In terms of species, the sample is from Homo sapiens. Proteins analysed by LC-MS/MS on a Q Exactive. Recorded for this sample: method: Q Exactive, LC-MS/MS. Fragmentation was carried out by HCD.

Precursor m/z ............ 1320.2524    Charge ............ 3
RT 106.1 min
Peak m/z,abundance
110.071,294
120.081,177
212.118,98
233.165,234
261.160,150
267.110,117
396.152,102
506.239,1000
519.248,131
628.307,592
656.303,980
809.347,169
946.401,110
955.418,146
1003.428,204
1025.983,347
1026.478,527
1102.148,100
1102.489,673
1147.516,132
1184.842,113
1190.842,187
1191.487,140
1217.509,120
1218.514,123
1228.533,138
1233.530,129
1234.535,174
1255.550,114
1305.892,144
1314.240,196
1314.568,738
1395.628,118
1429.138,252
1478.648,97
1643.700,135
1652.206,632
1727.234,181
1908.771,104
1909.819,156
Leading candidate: FLEEHPGGEEVLREQAGGDATENFEDVGHSTDAREM, 0.90
Chemical formula: C165H248N48O64S | Precursor error: +0.2 ppm | Intensity explained: 83% | Bond coverage: 11 of 35 | Organism: Homo sapiens | Precursor neutral mass: 3957.735 Da
Peak identities:
- 110.071: H immonium
- 120.081: F immonium
- 233.165: a2
- 261.160: b2
- 267.110: int(EH)
- 396.152: int(EEH)
- 506.239: y4
- 519.248: b4
- 628.307: a5
- 656.303: b5
- 809.347: y7
- 946.401: y8
- 1003.428: y9
- 1025.983: b19^2+
- 1026.478: b19^2+ 13C
- 1102.489: y10
- 1217.509: y11
- 1218.514: y11 13C
- 1233.530: y23^2+
- 1314.240: p-H2O^3+
- 1314.568: p-NH3^3+
- 1429.138: b26^2+
- 1478.648: b27^2+
- 1643.700: y31-NH3^2+
- 1652.206: y31^2+
- 1727.234: b32^2+
- 1908.771: y17